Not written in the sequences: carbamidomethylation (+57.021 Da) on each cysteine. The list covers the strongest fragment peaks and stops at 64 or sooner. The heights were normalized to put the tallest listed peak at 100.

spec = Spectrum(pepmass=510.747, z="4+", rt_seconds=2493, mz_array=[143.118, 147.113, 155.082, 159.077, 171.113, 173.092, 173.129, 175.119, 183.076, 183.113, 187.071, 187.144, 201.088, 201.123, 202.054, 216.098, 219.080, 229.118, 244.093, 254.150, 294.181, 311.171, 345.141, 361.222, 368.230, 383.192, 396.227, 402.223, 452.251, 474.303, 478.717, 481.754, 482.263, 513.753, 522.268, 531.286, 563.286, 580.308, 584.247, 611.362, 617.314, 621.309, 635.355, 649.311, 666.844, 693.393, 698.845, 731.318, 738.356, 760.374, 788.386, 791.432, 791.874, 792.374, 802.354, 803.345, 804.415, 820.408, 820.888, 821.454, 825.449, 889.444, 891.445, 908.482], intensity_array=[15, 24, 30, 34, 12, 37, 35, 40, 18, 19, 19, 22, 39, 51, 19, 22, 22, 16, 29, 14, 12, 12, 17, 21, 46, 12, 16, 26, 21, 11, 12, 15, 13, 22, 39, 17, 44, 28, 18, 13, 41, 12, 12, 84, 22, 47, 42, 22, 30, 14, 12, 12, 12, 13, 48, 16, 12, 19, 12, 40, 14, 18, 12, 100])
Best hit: EAVTGGEVGDVHMM[Oxidation]HIVSR
Assignment confidence: 50%
Close rivals: EAVTGGEVGDVHM[Oxidation]MHIVSR [45%]
From protein: Inositol 2-dehydrogenase (Esi_0022_0162, D8LIK6); Protein's organism: Ectocarpus siliculosus
Identified fragments under the best match: {"173.092": "a2", "175.119": "y1", "183.076": "b2-H2O", "201.088": "b2", "216.098": "internal-TGG", "244.093": "internal-GGE", "345.141": "internal-TGGE", "361.222": "y3", "383.192": "b4-H2O", "474.303": "y4", "481.754": "y8-CH4SO^2+", "513.753": "y8^2+", "531.286": "y9-CH4SO^2+", "563.286": "y9^2+", "611.362": "y5", "617.314": "y11-CH4SO^2+", "649.311": "y11^2+", "666.844": "y12-CH4SO^2+", "698.845": "y12^2+", "791.874": "y14^2+", "792.374": "y14^2+ isotope", "889.444": "y7"}

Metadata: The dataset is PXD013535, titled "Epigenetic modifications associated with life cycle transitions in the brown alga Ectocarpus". Sampled organism(s): Ectocarpus siliculosus. Sample conditions: strain: Ec32; material: histones from isolated nuclei; extract: acid-extracted histones, SDS-PAGE gel band, protease digest. Digested with trypsin. Fragmentation was carried out by HCD, with Q Exactive HF-X as the instrument.